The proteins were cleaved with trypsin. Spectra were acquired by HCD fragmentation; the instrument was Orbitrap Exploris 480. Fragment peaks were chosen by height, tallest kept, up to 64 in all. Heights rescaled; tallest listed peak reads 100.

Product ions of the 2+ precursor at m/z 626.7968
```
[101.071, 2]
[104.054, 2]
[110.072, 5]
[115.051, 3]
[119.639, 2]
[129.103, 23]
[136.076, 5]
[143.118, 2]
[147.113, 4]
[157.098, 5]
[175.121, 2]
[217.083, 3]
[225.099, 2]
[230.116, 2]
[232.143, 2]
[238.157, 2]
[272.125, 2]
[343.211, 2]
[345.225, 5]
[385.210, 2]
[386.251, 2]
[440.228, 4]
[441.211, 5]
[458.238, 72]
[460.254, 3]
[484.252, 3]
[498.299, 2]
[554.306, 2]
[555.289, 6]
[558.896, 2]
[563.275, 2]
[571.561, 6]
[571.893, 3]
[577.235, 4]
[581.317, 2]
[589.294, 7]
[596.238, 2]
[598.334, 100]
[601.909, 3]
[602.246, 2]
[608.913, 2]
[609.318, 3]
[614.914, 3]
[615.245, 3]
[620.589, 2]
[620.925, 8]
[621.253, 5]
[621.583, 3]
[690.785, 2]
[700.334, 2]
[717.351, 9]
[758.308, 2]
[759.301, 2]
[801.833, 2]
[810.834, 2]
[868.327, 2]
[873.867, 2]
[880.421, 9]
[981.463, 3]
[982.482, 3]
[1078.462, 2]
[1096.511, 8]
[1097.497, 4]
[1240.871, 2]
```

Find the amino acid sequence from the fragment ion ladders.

Given a precursor m/z of 626.7968 and a charge of 2+, the neutral mass equals 1251.579 Da.

Reading the y ions from the C-terminus, with water plus a proton (19.018) as the start:
y1 175.121: +156.103 = R
y2 232.143: +57.022 = G
y3 345.225: +113.082 = L/I
y4 460.254: +115.029 = D
y5 589.294: +129.040 = E
y6 717.351: +128.057 = Q
y7 880.421: +163.070 = Y
y8 981.463: +101.042 = T
Delta (MH+ - last y): 271.12 = a mass that would fit D + R

b-ion ladder, read starting at the N-terminus, from a single proton (1.007):
b(n) 157.098: +156.091 = a mass that would fit R, or G + V
b(n) 272.125: +115.027 = D
b(n) 1078.462: +806.337 = a gap, left open
From the end of the b ladder to the whole peptide (MH+, less water): 156.11 = R

Together the steps give [156.091 Da]DTYQEDLGR, with each open stretch written as its mass. L is written for L/I.

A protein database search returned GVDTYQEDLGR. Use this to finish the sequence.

156.091 = GV (calculated 156.090)
Its calculated mass is 1251.573 Da, and the precursor gives 1251.579.

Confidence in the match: confident, 99%
Assigned peaks: 129.103 a2; 717.351 y6; 880.421 y7; 1096.511 y9; 589.294 y5; 157.098 b2; 345.225 y3; 136.076 imm(Y); 460.254 y4; 981.463 y8; 272.125 b3; 232.143 y2; 1078.462 b10; 700.334 y6-NH3; 175.121 y1; 101.071 imm(Q)